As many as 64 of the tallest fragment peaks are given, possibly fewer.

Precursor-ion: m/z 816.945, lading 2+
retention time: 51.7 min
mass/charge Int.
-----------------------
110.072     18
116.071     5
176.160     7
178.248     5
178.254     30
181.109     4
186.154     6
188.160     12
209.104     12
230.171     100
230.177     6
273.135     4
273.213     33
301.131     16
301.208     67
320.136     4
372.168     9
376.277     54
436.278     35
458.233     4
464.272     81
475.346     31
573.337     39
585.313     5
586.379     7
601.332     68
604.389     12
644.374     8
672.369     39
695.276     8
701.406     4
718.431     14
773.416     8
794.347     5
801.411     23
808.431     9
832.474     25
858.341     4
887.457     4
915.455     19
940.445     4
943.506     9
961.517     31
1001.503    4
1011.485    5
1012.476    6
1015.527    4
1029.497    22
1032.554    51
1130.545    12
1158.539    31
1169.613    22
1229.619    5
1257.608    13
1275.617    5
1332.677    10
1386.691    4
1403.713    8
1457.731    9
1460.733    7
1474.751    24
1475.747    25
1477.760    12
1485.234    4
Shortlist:
1. (tmt)-AYHAENNEVK(tmt), probability 99%
Modifications: a TMT 6/10/11-plex tag on the N-terminus and a TMT 6/10/11-plex tag on K10
Chemical formula: C66[13C]8H115N17[15N]2O22
Theoretical neutral mass: 1631.8673 Da
Explained intensity: 84%
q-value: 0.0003
Species: Desulfitobacterium hafniense
Precursor neutral mass: 1631.875 Da
Residues the ladder does not order: none
Interpreted peaks:
  110.072 Imm-H
  181.109 int. HA-CO
  209.104 int. HA
  230.171 cleaved tag
  273.135 int. YH-CO
  273.213 a1
  301.131 int. YH
  301.208 b1
  372.168 int. YHA
  376.277 y1
  436.278 a2
  458.233 b6++
  464.272 b2
  475.346 y2
  573.337 a3
  585.313 y8++
  586.379 y3-H2O
  601.332 b3
  604.389 y3
  644.374 a4
  672.369 b4
  701.406 y4-NH3
  718.431 y4
  773.416 a5
  801.411 b5
  808.431 p-NH3++
  832.474 y5
  887.457 a6
  915.455 b6
  943.506 y6-H2O
  961.517 y6
  1001.503 a7
  1011.485 b7-H2O
  1012.476 b7-NH3
  1015.527 y7-NH3
  1029.497 b7
  1032.554 y7
  1130.545 a8
  1158.539 b8
  1169.613 y8
  1229.619 a9
  1257.608 b9
  1332.677 y9

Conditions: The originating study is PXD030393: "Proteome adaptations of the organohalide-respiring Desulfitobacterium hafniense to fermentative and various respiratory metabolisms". Organism of origin: Desulfitobacterium hafniense DCB-2. The proteins were cleaved with trypsin. Tandem mass spectra were obtained on Orbitrap Fusion Lumos by means of HCD fragmentation.